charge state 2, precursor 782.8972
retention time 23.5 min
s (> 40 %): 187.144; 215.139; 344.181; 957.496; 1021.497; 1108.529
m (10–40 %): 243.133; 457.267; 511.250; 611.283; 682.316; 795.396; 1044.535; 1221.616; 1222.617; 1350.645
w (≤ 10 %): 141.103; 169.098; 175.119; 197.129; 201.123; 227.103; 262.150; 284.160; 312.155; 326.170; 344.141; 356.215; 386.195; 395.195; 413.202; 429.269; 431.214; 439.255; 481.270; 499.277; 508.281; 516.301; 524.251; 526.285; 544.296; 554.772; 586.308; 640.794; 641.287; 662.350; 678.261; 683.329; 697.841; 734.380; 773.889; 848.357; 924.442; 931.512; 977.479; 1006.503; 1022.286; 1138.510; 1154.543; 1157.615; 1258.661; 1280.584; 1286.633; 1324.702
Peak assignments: 175.119 = y1, 524.251 = y4, 611.283 = y5, 682.316 = y6, 795.396 = y7, 924.442 = y8, 1021.497 = y9, 511.250 = y9 2+, 1108.529 = y10, 554.772 = y10 2+, 1221.616 = y11, 1350.645 = y12, 215.139 = b2, 344.181 = b3, 457.267 = b4, 544.296 = b5, 957.496 = y9-CH4SO, 1044.535 = y10-CH4SO, 1157.615 = y11-CH4SO, 197.129 = b2-H2O, 326.170 = b3-H2O, 439.255 = b4-H2O, 526.285 = b5-H2O, 187.144 = a2, 429.269 = a4, 516.301 = a5, 773.889 = p-H2O 2+, 201.123 = internal LS, 227.103 = internal PE, 243.133 = internal LE, 356.215 = internal LEL, 1222.617 = y11 isotope
Suggested sequence: TLELSPELASM(ox)TTR, confident
Precursor error: -1.0 ppm
Intensity explained: 83%
Bond coverage: 10 of 13
Source protein: Nuclear pore complex protein Nup205 (NUP205, Q92621)
Species: Homo sapiens
Neutral mass: 1563.780 Da

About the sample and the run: Sample origin: Homo sapiens. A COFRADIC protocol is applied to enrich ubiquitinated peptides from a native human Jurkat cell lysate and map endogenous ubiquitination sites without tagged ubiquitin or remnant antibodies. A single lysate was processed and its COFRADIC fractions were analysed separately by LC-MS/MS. Sample conditions: run type: fraction series; strain: Jurkat; material: cell lysate; extract: ubiquitinated peptides (COFRADIC enrichment); method: Q Exactive. Method used for fragmentation: HCD.